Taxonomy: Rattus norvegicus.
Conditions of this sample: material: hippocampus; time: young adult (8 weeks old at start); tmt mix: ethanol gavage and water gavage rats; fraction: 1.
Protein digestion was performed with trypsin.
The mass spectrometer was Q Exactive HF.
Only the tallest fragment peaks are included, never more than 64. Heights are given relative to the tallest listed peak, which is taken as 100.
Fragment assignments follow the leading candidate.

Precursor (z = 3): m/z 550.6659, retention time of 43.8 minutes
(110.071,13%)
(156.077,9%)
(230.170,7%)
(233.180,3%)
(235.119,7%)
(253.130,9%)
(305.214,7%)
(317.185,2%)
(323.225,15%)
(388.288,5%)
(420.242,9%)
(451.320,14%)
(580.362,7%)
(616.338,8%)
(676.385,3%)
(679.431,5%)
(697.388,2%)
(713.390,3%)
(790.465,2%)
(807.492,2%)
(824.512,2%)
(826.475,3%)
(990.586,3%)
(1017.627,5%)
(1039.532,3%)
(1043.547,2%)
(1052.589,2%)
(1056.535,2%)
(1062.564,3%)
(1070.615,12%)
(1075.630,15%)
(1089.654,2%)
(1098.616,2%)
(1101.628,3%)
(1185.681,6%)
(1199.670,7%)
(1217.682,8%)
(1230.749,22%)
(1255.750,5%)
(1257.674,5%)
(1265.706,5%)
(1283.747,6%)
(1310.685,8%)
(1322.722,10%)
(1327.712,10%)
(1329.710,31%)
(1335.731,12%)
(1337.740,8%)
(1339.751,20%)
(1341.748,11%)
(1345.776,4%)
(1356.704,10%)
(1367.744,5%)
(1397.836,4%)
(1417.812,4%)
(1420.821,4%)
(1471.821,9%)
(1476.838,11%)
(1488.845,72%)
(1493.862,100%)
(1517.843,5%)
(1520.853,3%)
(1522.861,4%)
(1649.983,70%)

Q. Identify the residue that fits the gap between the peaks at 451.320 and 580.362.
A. The spacing comes out at 129.042. That corresponds to glutamate (E), residue mass 129.043.

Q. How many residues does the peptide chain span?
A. A total of 9 residues.

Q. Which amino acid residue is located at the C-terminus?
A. Lysine (K)

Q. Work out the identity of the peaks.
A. 305.21 [intact tag]; 317.19 [b3^2+]; 420.24 [b1]; 451.32 [y1]; 580.36 [y2]; 616.34 [b3-NH3]; 679.43 [y3]; 713.39 [b4-NH3]; 790.47 [y4-NH3]; 807.49 [y4]; 826.48 [b5-NH3]; 1017.63 [y6]; 1199.67 [b8]; 1230.75 [y8]; 1649.98 [prec]

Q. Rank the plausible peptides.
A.
#1 [+304.2071]-DGRPLQVEK[+304.2071], probability 99%

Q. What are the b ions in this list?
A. b1, b3 and b8.